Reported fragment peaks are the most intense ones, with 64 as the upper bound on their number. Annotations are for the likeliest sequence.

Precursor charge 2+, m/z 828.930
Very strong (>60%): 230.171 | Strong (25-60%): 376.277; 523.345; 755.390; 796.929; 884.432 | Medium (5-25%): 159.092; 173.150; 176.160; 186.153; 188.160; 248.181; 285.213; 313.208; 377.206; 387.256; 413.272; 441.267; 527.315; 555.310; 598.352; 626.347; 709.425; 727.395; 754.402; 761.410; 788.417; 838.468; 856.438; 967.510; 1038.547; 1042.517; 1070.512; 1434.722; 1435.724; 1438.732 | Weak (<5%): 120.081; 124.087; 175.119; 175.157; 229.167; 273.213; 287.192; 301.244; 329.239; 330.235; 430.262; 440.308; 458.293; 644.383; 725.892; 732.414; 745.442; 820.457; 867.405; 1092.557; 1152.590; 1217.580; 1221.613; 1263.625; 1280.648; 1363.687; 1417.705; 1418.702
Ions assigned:
mz,ion
376.277,y1
523.345,y2
709.425,y3
838.468,y4
967.510,y5
1038.547,y6
1152.590,y7
1280.648,y8
377.206,b1
820.457,y4-H2O
1263.625,y8-NH3
441.267,b2-CH4SO
555.310,b3-CH4SO
626.347,b4-CH4SO
755.390,b5-CH4SO
884.432,b6-CH4SO
1070.512,b7-CH4SO
1217.580,b8-CH4SO
796.929,precursor-CH4SO++
120.081,immonium F
159.092,immonium W
230.171,whole tag
Peptide candidates:
- [+229.1629]-M[+15.9949]QNAEEWFK[+229.1629] [firm]
Modifications: a TMT 6/10/11-plex tag on the N-terminus, oxidation on M1 and a TMT 6/10/11-plex tag on K9; Elemental formula: C69[13C]8H115N15[15N]2O21S; Calculated mass: 1655.8383 Da; Bonds covered: 8 of 8; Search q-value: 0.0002; From protein: Neurofilament light polypeptide (Nefl, P08551); Peptide ends: one end was not made by the enzyme

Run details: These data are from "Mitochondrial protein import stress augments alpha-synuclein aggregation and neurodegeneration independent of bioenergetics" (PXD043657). The sample is from Mus musculus. Recorded for this sample: material: spinal cord, Triton X-100 insoluble fraction; extract: 0.5% Triton X-100 insoluble fraction. Enzymatic digestion was performed using trypsin. Data were collected on Orbitrap Fusion Lumos.